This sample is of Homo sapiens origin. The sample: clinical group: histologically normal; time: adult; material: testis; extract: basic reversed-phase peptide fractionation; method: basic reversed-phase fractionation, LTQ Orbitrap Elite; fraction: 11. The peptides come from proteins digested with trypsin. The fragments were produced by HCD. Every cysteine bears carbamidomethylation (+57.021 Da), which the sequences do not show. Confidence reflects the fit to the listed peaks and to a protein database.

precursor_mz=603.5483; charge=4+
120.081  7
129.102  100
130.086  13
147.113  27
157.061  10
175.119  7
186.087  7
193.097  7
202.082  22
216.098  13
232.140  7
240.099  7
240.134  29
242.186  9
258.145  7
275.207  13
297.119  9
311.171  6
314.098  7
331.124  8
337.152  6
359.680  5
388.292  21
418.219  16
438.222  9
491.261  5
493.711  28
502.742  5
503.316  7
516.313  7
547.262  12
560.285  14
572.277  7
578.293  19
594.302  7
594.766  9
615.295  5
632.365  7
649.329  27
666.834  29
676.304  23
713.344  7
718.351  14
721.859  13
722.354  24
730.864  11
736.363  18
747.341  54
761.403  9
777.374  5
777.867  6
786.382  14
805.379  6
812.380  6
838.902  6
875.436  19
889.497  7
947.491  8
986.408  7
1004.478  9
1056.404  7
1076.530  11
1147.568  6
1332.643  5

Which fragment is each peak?
120.081 -> b(2)-H2O 2+; 129.102 -> y(1)-H2O; 130.086 -> y(1)-NH3; 147.113 -> y(1); 186.087 -> internal-QG; 216.098 -> internal-SQ; 240.134 -> b(2)-NH3; 242.186 -> internal-LK; 258.145 -> internal-EK; 275.207 -> y(2); 359.680 -> b(7)-H2O 2+; 388.292 -> y(3); 491.261 -> b(4); 502.742 -> y(18) 4+; 503.316 -> y(4); 560.285 -> b(5)-H2O; 578.293 -> b(5); 632.365 -> y(5); 649.329 -> b(6); 666.834 -> y(11) 2+; 718.351 -> b(7)-H2O; 721.859 -> y(12)-H2O 2+; 722.354 -> y(12)-NH3 2+; 730.864 -> y(12) 2+; 736.363 -> b(7); 761.403 -> y(6); 786.382 -> y(13)-NH3 2+; 805.379 -> b(8)-H2O; 889.497 -> y(7); 1004.478 -> y(18) 2+

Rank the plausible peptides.
KQFSSASSQQGQEEKEEDLKK, very high, 99%